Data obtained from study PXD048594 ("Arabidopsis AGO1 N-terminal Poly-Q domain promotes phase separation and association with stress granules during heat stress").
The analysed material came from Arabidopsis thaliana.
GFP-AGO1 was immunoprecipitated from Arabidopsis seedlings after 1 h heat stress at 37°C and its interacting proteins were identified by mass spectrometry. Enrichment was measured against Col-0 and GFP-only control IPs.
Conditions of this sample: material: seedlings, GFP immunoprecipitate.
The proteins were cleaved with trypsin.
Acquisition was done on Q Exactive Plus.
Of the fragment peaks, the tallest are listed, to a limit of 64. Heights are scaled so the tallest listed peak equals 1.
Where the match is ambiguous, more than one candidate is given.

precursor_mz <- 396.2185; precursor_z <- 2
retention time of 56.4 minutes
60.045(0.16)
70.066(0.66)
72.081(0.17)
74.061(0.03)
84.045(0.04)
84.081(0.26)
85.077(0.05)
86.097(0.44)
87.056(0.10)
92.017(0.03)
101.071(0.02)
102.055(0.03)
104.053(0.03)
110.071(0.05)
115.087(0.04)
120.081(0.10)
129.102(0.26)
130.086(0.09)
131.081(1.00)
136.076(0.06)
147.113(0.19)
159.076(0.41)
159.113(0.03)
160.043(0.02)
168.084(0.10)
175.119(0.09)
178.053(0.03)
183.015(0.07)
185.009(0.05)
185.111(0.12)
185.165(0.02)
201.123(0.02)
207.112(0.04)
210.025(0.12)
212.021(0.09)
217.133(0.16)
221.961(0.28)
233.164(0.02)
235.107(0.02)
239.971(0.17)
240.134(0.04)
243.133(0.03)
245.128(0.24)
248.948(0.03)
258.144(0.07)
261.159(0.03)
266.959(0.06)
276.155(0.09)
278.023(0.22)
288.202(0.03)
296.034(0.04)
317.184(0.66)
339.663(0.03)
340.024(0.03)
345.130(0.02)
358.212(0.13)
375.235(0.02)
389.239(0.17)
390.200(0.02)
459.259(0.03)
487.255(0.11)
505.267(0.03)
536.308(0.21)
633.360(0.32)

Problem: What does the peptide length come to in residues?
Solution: 7 amino acid residues.

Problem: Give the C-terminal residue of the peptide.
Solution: K, lysine.

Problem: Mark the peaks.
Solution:
147.113	y1 +K
276.155	y2 +E
389.239	y3 +L
536.308	y4 +F
633.360	y5 +P
317.184	y5 2+
159.076	b2 +SA
129.102	y1-H2O
130.086	y1-NH3
258.144	y2-H2O
60.045	a1
131.081	a2
217.133	PF-CO internal
233.164	FL-CO internal
243.133	LE internal
245.128	PF internal
261.159	FL internal
358.212	PFL internal
390.200	FLE internal
487.255	PFLE internal
70.066	immonium P
84.045	immonium E-H2O
84.081	immonium K-NH3
86.097	immonium L/I
102.055	immonium E
120.081	immonium F

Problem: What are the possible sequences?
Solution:
1. SAPFLEK	0.99

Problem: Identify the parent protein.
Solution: Heat shock protein 90-5, chloroplastic (HSP90-5, Q9SIF2), residues 547 to 553; it is shared, with other genes numbering 2.

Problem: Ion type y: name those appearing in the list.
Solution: y1, y2, y3, y4 and y5.

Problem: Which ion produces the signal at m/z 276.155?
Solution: The signal at m/z 276.155 is annotated y2: the last 2 residues (EK), charge 1+.